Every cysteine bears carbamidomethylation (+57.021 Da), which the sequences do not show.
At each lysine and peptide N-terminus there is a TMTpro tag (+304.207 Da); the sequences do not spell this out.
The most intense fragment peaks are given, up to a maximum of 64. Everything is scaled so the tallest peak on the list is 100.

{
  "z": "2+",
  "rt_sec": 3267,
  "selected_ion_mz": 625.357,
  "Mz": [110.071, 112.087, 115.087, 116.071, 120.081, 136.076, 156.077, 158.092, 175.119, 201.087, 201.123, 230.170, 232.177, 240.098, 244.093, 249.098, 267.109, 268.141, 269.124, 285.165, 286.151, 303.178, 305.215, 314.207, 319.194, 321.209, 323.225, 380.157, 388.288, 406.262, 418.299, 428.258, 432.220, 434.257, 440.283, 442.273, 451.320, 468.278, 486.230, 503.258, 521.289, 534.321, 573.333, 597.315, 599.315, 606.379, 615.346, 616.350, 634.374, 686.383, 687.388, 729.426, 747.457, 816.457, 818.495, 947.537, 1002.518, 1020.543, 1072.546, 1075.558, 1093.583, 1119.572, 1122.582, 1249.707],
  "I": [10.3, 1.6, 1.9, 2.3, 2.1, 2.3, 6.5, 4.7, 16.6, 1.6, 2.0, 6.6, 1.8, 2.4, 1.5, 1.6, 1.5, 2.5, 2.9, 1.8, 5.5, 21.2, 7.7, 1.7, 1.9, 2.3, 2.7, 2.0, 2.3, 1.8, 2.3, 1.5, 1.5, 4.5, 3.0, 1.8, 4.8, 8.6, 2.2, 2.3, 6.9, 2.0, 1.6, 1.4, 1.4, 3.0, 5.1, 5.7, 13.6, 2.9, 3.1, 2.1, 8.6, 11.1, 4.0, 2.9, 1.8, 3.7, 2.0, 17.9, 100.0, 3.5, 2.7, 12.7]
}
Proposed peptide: ESLLAEQR
Posterior probability: 99%
Other possibilities: n/a
Modified residues: only the fixed ones
Calculated monoisotopic mass: 1248.6999 Da
Intensity explained: 37%
Bonds covered: 7 of 7
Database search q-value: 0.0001
From protein: Nucleoprotein TPR (Tpr, F6ZDS4)
Location: 877-884
Taxon: Mus musculus
Precursor neutral mass: 1248.699 Da
Interpreted peaks:
175.119	y1
303.178	y2
432.220	y3
503.258	y4
729.426	y6
816.457	y7
434.257	b1
521.289	b2
634.374	b3
747.457	b4
818.495	b5
947.537	b6
158.092	y1-NH3
285.165	y2-H2O
286.151	y2-NH3
486.230	y4-NH3
599.315	y5-NH3
406.262	a1
606.379	a3
1249.707	prec
314.207	int SLL
112.087	imm. R-NH3
305.215	cleaved tag

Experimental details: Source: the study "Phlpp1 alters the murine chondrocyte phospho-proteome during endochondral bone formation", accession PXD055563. Organism(s): Mus musculus. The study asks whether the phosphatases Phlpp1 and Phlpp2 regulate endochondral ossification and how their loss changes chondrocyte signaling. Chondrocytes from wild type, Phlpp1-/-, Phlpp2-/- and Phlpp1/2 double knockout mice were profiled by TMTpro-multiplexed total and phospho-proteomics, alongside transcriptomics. Sample conditions: material: chondrocytes; extract: total protein (unenriched); fraction: 08. The proteins were cleaved with trypsin. Instrument | Orbitrap Fusion Lumos.